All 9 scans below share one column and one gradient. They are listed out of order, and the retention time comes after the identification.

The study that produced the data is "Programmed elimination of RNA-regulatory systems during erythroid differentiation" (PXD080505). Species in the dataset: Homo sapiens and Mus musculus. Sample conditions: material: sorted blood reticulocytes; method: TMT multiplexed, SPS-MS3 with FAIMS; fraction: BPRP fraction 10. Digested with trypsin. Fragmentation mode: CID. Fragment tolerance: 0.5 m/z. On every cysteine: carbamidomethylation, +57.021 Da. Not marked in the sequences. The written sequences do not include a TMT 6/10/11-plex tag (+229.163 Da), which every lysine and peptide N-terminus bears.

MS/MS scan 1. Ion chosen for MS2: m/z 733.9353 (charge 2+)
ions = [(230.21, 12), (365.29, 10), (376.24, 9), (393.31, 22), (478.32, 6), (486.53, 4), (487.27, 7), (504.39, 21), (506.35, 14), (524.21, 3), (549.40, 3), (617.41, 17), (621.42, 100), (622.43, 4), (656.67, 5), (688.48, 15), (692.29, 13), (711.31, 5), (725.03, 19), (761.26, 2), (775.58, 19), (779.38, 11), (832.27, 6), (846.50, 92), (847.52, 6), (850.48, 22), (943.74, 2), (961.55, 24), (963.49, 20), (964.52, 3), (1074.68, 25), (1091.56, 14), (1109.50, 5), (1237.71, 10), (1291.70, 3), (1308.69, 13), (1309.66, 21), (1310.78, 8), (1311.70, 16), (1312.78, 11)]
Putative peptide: TGDIYAIQK (99%)
Annotation:
* 376.24 = y1
* 487.27 = y2-NH3
* 504.39 = y2
* 617.41 = y3
* 688.48 = y4
* 725.03 = p-H2O++
* 761.26 = b5-H2O
* 779.38 = b5
* 850.48 = b6
* 963.49 = b7
* 1091.56 = b8
tR = 38.7 min

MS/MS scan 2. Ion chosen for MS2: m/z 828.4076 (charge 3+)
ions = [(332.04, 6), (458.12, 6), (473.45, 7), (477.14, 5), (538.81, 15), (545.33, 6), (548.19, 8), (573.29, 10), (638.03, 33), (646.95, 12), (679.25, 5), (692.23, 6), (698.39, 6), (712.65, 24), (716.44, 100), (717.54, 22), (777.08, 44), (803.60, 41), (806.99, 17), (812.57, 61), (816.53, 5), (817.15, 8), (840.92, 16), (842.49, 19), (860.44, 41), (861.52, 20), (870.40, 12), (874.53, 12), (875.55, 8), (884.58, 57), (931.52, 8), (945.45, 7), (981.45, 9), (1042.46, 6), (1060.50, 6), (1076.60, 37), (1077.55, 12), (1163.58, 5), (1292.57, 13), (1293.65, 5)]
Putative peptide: DLSSLEAMSEMEAGSPENK (99%)
Annotation:
* 538.81 = b8++
* 545.33 = b3
* 573.29 = b9-H2O++
* 638.03 = b10-H2O++
* 646.95 = b10++
* 698.39 = y4-H2O
* 712.65 = b11++
* 716.44 = y4
* 717.54 = y4 13C
* 777.08 = b12++
* 803.60 = y5 or b13-H2O++
* 812.57 = b13++
* 840.92 = b14++
* 842.49 = y6-H2O
* 860.44 = y6
* 861.52 = y6 13C
* 874.53 = b6
* 884.58 = b15++
* 931.52 = y7
* 945.45 = b7
* 1060.50 = y8
* 1076.60 = b8
* 1077.55 = b8 13C
* 1163.58 = b9
* 1292.57 = b10
* 1293.65 = b10 13C
tR = 68.3 min

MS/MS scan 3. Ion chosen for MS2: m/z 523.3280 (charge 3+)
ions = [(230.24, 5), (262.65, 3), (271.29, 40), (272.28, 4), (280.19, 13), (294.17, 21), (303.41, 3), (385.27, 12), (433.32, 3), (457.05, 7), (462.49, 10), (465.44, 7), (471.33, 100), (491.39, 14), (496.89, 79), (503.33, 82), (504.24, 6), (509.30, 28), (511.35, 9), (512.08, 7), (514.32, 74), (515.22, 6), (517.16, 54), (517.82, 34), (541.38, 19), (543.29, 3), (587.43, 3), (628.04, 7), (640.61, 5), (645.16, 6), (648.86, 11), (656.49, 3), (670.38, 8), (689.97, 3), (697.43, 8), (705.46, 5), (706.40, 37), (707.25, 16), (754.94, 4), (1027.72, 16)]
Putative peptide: KPVEDLRPR (98%)
Annotation:
* 271.29 = y4++
* 294.17 = b1++
* 457.05 = b4++
* 491.39 = y8++
* 514.32 = b5++
* 541.38 = y4
* 587.43 = b1
* 648.86 = b7++
* 697.43 = b8++
* 1027.72 = b5
tR = 17.1 min

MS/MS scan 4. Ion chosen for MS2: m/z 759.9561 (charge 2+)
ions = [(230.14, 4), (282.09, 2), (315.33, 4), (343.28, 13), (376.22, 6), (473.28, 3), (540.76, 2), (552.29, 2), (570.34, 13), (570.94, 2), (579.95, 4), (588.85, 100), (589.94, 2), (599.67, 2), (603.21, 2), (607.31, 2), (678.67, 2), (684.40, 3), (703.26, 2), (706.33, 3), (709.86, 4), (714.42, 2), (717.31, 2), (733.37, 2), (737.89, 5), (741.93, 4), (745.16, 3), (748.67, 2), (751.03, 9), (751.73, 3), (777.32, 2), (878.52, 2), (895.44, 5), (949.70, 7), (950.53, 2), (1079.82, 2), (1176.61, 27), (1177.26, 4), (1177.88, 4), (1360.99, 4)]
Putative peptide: LPPSPNNPPK (99%)
Annotation:
* 315.33 = a1
* 343.28 = b1
* 376.22 = y1
* 473.28 = y2
* 552.29 = y3-H2O
* 570.34 = y3
* 579.95 = y9-H2O++
* 588.85 = y9++
* 607.31 = b4-NH3
* 684.40 = y4
* 703.26 = b5-H2O
* 751.03 = p-H2O++
* 895.44 = y6
* 1176.61 = y9
tR = 28.0 min

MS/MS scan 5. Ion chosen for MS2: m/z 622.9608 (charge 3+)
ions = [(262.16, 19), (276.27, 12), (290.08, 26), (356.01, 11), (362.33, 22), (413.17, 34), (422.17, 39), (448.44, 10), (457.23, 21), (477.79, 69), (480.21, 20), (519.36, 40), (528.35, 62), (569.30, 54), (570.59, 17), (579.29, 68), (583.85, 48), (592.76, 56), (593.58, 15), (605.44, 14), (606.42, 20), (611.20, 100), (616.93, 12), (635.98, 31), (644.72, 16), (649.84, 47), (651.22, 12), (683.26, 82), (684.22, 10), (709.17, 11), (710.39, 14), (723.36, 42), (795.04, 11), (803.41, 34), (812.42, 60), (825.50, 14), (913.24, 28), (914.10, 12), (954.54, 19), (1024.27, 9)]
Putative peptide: HIVMDETENFCSR (99%)
Annotation:
* 262.16 = y2
* 290.08 = b3++
* 356.01 = b4++
* 413.17 = b5++
* 422.17 = y3
* 457.23 = y7++
* 477.79 = b6++
* 480.21 = b2
* 519.36 = b7-H2O++
* 528.35 = b7++
* 569.30 = y4
* 579.29 = b3 or y9++
* 583.85 = b8-H2O++
* 592.76 = b8++
* 616.93 = p-H2O+++
* 644.72 = y10++
* 649.84 = b9++
* 683.26 = y5
* 684.22 = y5 13C
* 710.39 = b4
* 723.36 = b10++
* 803.41 = b11++
* 812.42 = y6
* 825.50 = b5
* 913.24 = y7
* 914.10 = y7 13C
* 954.54 = b6
tR = 28.9 min

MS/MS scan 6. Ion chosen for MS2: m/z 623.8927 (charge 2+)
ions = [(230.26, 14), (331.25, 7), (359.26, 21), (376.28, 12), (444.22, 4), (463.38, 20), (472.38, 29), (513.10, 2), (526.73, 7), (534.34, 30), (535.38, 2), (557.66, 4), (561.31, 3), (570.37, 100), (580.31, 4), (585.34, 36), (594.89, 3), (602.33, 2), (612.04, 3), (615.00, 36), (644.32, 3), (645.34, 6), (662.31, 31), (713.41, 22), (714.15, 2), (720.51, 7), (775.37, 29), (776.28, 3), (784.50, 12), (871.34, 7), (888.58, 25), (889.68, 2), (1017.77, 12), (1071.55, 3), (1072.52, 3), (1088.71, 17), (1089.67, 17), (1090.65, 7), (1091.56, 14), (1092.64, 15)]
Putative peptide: ELLQASK (99%)
Annotation:
* 331.25 = a1
* 359.26 = b1 or y1-NH3
* 376.28 = y1
* 444.22 = a2
* 463.38 = y2
* 472.38 = b2
* 534.34 = y3
* 535.38 = y3 13C
* 585.34 = b3
* 615.00 = p-H2O++
* 644.32 = y4-H2O
* 645.34 = y4-NH3
* 662.31 = y4
* 713.41 = b4
* 775.37 = y5
* 776.28 = y5 13C
* 784.50 = b5
* 888.58 = y6
* 889.68 = y6 13C
tR = 31.8 min

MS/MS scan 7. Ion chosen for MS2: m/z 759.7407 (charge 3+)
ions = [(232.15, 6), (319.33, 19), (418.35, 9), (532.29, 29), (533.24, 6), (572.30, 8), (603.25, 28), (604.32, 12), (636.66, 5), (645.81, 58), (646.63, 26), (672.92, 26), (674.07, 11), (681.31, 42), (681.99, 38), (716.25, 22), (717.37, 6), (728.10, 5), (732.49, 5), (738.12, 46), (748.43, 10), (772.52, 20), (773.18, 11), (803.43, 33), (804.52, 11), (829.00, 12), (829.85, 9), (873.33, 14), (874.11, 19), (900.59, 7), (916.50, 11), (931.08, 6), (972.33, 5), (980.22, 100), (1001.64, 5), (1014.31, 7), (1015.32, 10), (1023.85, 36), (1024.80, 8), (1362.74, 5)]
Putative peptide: TLLNTQENM(ox)ALSLANVSGR (99%)
Annotation:
* 232.15 = y2
* 319.33 = y3
* 418.35 = y4
* 532.29 = y5
* 533.24 = y5 13C
* 572.30 = b8++
* 603.25 = y6
* 604.32 = y6 13C
* 645.81 = b9++
* 681.31 = b10++
* 716.25 = y7
* 717.37 = y7 13C
* 738.12 = b11++
* 772.52 = b5
* 803.43 = y8
* 804.52 = y8 13C
* 829.00 = b13-H2O++
* 873.33 = b14++
* 900.59 = b6
* 916.50 = y9
* 980.22 = b16++
* 1001.64 = a7
* 1023.85 = b17++
tR = 66.6 min

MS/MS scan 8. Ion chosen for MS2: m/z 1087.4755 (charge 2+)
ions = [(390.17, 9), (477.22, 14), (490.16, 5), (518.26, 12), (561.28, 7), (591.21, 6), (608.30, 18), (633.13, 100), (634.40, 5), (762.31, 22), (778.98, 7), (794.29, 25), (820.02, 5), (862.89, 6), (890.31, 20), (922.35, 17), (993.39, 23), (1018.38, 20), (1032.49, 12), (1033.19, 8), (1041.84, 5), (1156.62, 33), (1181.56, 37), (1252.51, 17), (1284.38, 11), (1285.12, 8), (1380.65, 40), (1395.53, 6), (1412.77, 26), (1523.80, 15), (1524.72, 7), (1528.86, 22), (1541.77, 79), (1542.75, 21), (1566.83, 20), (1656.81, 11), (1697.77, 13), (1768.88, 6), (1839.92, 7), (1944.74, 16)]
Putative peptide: CQDEQQYAQWMAACR (99%)
Annotation:
* 390.17 = b1
* 477.22 = y4
* 490.16 = a2
* 518.26 = b2
* 591.21 = y5-NH3
* 608.30 = y5
* 633.13 = b3
* 762.31 = b4
* 794.29 = y6
* 820.02 = y13-H2O++
* 890.31 = b5
* 922.35 = y7
* 993.39 = y8
* 1018.38 = b6
* 1156.62 = y9
* 1181.56 = b7
* 1252.51 = b8
* 1284.38 = y10
* 1380.65 = b9
* 1395.53 = y11-NH3
* 1412.77 = y11
* 1523.80 = y12-H2O
* 1541.77 = y12
* 1542.75 = y12 13C
* 1566.83 = b10
* 1656.81 = y13
* 1697.77 = b11
* 1768.88 = b12
* 1839.92 = b13
tR = 35.4 min

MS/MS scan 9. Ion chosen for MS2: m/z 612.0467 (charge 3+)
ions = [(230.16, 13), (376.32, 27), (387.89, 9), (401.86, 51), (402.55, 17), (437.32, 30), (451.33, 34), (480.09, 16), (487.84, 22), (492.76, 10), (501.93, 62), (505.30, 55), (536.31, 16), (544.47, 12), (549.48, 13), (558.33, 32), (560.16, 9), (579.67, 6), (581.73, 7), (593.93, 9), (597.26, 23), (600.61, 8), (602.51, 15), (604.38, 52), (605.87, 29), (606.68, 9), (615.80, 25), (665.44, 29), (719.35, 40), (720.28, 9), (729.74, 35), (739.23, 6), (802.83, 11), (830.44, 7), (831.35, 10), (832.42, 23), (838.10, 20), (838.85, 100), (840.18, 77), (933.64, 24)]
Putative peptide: KSQVTLDVEK (99%)
Annotation:
* 376.32 = y1
* 401.86 = b3++
* 451.33 = b4++
* 492.76 = b5-H2O++
* 501.93 = b5++
* 505.30 = y2
* 549.48 = b6-H2O++
* 558.33 = b6++
* 604.38 = y3
* 665.44 = b8++
* 719.35 = y4
* 720.28 = y4 13C
* 729.74 = b9++
* 832.42 = y5
* 933.64 = y6
tR = 34.4 min